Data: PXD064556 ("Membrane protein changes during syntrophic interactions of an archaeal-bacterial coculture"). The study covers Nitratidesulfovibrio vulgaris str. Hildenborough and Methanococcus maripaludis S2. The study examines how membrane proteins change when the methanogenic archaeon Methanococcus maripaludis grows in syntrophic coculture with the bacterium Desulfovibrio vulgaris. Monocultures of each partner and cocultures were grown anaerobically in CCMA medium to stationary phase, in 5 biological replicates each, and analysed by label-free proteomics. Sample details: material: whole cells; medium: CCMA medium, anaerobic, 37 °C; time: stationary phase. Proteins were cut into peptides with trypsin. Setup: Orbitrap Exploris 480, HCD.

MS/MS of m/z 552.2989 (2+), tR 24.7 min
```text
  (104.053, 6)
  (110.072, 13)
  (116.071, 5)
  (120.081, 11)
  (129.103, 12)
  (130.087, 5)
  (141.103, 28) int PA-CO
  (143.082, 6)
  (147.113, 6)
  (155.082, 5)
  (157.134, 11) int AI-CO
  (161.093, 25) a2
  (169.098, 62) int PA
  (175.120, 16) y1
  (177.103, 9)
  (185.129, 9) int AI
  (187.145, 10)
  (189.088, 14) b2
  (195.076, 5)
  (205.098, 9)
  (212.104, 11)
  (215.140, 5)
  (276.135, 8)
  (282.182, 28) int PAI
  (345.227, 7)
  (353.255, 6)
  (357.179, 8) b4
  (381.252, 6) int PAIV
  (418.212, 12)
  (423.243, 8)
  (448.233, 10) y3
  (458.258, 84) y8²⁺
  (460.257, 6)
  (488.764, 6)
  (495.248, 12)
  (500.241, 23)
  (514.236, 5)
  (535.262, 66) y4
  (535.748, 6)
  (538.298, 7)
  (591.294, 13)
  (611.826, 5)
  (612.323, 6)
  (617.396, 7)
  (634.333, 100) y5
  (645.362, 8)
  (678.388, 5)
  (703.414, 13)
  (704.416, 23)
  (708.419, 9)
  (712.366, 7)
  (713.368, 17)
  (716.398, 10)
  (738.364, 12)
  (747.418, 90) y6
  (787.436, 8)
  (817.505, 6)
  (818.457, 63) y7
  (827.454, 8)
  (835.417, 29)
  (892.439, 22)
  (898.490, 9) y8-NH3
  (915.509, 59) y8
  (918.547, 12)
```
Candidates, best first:
* TSPAIVSSWR 99%
Modifications: none
Error: +5.6 ppm
Matched intensity: 61%
Bond coverage: 7 of 9
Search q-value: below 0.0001
Protein match: TiaS-like TCKD domain-containing protein (MMP1593, Q6LWW1)
Organism: Methanococcus maripaludis
Another precursor seems to contribute: NPGPFMDVAR, 2+, precursor 552.27. Ions: 212.104: b2; 345.227: y3; 460.257: y4; 591.294: y5; 738.364: y6; 835.417: y7; 892.439: y8